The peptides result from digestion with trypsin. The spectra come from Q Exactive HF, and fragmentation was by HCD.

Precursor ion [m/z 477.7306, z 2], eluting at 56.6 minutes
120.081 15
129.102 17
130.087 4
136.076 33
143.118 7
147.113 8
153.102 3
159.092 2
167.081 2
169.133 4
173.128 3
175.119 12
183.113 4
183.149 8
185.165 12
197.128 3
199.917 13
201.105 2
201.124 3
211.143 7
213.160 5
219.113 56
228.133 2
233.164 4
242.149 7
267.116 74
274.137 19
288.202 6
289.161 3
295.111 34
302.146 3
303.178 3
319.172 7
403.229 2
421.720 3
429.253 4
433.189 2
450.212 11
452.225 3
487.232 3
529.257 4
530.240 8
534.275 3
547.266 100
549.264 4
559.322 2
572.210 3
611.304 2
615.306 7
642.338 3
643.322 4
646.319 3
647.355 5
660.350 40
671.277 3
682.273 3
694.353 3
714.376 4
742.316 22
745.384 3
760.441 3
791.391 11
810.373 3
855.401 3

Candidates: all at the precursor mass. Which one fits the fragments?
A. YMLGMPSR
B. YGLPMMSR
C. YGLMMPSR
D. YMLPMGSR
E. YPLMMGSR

Option D: YMLPMGSR.

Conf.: very high
Fragment matches:
imm(Y): 136.076
y_1: 175.119
LP-CO internal: 183.149
LP internal: 211.143
a_2: 267.116
y_5(2+): 274.137
b_2: 295.111
y_3-NH3: 302.146
y_3: 319.172
y_4-NH3: 433.189
y_4: 450.212
y_5-H2O: 529.257
y_5-NH3: 530.240
y_5: 547.266
y_6-H2O: 642.338
y_6-NH3: 643.322
y_6: 660.350
y_7: 791.391